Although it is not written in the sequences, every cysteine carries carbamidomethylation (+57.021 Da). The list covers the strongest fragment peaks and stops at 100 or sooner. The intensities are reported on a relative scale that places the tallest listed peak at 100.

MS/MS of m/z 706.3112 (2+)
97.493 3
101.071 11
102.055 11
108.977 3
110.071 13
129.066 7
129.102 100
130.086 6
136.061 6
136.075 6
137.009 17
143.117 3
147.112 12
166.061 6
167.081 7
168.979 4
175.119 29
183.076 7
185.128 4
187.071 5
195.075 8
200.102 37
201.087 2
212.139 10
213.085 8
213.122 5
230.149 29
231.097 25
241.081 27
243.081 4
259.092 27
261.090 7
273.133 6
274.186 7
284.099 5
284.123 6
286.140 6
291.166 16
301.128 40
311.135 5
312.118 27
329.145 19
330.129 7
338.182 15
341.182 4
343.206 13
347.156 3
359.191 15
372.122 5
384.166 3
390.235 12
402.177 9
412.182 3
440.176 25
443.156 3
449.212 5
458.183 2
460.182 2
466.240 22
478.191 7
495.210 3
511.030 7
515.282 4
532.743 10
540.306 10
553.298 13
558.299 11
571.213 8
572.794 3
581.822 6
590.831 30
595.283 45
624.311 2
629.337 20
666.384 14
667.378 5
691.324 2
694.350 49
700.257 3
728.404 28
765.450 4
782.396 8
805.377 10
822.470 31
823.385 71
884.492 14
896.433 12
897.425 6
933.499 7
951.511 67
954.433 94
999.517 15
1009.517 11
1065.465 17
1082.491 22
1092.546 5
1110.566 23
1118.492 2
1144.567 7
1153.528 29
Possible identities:
* EEAQMEVEQYR - secure
Molecular formula: C58H90N16O23S | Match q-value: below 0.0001 | Neutral mass: 1410.608 Da | Order taken from the database: none
Annotated peaks:
101.071  Imm-Q
102.055  a1
136.075  Imm-Y
175.119  y1
231.097  a2
241.081  b2-H2O
259.092  b2
311.135  internal EAQ-H2O
312.118  b3-H2O
329.145  internal EAQ
330.129  b3
338.182  y2
440.176  b4-H2O
449.212  y3-NH3
458.183  b4
460.182  internal EAQM
466.240  y3
532.743  y8-H2O++
571.213  b5-H2O
595.283  y4
694.350  y5
700.257  b6-H2O
805.377  y6-H2O
823.385  y6
954.433  y7
1065.465  y8-NH3
1082.491  y8
1153.528  y9

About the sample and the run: Species in the dataset: Macaca mulatta and Rattus norvegicus. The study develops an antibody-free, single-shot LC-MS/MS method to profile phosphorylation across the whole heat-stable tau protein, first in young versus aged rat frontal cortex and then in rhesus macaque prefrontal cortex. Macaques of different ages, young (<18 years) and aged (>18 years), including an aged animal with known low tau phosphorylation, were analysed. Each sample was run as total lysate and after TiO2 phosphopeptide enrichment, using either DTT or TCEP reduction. Conditions of this sample: material: dorsolateral prefrontal cortex; time: 25.3 years of age; age group: aged; extract: heat-stable fraction, total lysate (unenriched). The peptides result from digestion with trypsin. Instrument of acquisition: Q Exactive.